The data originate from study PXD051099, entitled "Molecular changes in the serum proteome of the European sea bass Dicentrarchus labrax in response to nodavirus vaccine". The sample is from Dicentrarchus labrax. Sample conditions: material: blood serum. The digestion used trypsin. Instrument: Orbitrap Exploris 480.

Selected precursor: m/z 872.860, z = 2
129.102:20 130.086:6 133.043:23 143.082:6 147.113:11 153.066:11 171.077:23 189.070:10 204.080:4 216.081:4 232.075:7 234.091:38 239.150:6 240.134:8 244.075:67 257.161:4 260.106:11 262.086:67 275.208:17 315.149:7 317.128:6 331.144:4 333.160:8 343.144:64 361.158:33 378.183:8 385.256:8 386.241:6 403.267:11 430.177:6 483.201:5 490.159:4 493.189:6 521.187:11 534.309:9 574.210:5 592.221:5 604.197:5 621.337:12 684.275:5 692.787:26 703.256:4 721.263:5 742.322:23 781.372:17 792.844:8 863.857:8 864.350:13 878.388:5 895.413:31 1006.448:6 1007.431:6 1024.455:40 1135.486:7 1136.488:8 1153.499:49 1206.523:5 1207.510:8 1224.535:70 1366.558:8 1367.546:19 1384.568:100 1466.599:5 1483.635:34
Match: C(+57.02)TVC(+57.02)AEENC(+57.02)SMQKK
Confidence in the match: high
Other possibilities: n/a
Modifications: carbamidomethylation on C1, carbamidomethylation on C4 and carbamidomethylation on C9
Calculated mass: 1743.7048 Da
Intensity explained: 90%
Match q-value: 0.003
Species: Dicentrarchus labrax
Termini: one end was not made by the enzyme
Order taken from the database: none
Peak labels:
129.102 20 y(1)-H2O
130.086 6 y(1)-NH3
133.043 23 a(1)
143.082 6 n/a
147.113 11 y(1)
153.066 11 n/a
171.077 23 n/a
189.070 10 n/a
204.080 4 int(C(+57.02)A-CO)
216.081 4 n/a
232.075 7 int(C(+57.02)A)
234.091 38 a(2)
239.150 6 n/a
240.134 8 n/a
244.075 67 b(2)-H2O
257.161 4 int(QK)
260.106 11 int(VC(+57.02))
262.086 67 b(2)
275.208 17 y(2)
315.149 7 n/a
317.128 6 n/a
331.144 4 int(VC(+57.02)A)
333.160 8 a(3)
343.144 64 b(3)-H2O
361.158 33 b(3)
378.183 8 n/a
385.256 8 y(3)-H2O
386.241 6 y(3)-NH3
403.267 11 y(3)
430.177 6 n/a
483.201 5 n/a
490.159 4 int(C(+57.02)AEE)
493.189 6 a(4)
521.187 11 b(4)
534.309 9 y(4)
574.210 5 b(5)-H2O
592.221 5 b(5)
604.197 5 n/a
621.337 12 y(5)
684.275 5 y(11)-NH3²⁺
692.787 26 y(11)²⁺
703.256 4 b(6)-H2O
721.263 5 b(6)
742.322 23 y(12)²⁺
781.372 17 y(6)
792.844 8 y(13)²⁺
863.857 8 precursor-H2O²⁺
864.350 13 precursor-NH3²⁺
878.388 5 y(7)-NH3
895.413 31 y(7)
1006.448 6 y(8)-H2O
1007.431 6 y(8)-NH3
1024.455 40 y(8)
1135.486 7 y(9)-H2O
1136.488 8 y(9)-H2O+i
1153.499 49 y(9)
1206.523 5 y(10)-H2O
1207.510 8 y(10)-NH3
1224.535 70 y(10)
1366.558 8 y(11)-H2O
1367.546 19 y(11)-NH3
1384.568 100 y(11)
1466.599 5 y(12)-NH3
1483.635 34 y(12)